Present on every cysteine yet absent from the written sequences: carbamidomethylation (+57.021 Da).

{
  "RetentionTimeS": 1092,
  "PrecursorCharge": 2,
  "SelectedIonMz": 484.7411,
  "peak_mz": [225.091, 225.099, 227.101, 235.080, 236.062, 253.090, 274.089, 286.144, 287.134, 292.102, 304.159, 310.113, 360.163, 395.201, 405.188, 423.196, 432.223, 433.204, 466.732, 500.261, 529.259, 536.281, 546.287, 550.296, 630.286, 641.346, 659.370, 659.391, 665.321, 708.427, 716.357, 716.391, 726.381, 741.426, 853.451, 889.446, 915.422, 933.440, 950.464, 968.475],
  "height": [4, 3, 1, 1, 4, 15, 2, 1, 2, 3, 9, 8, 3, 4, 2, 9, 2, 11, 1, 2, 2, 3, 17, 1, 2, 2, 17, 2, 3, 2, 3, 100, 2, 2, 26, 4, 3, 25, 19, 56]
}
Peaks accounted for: 304.159: y(2) +ER, 433.204: y(3) +E, 546.287: y(4) +I, 659.370: y(5) +L, 716.391: y(6) +G, 853.451: y(7) +H, 253.090: b(2) +DH, 310.113: b(3) +G, 423.196: b(4) +L, 536.281: b(5) +I, 665.321: b(6) +E, 287.134: y(2)-NH3, 529.259: y(4)-NH3, 235.080: b(2)-H2O, 292.102: b(3)-H2O, 405.188: b(4)-H2O, 225.099: a(2), 395.201: a(4), 968.475: prec
Candidate: DHGLIEER
Assignment confidence: 99%
Competing matches: none in contention
Modifications: none; Elemental formula: C40H65N13O15; Theoretical neutral mass: 967.4723 Da; Matched intensity: 77%; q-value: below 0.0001; Taxon: Caulobacter vibrioides; Precursor neutral mass: 967.468 Da; Specificity: one end was not made by the enzyme; Stretches of unproven order: E7-R8

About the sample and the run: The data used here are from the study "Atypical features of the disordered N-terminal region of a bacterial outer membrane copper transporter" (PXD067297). The sample material stems from Caulobacter vibrioides NA1000. The sample: strain: NA1000; medium: PYE. Cleavage enzyme: trypsin. Instrument = timsTOF Pro.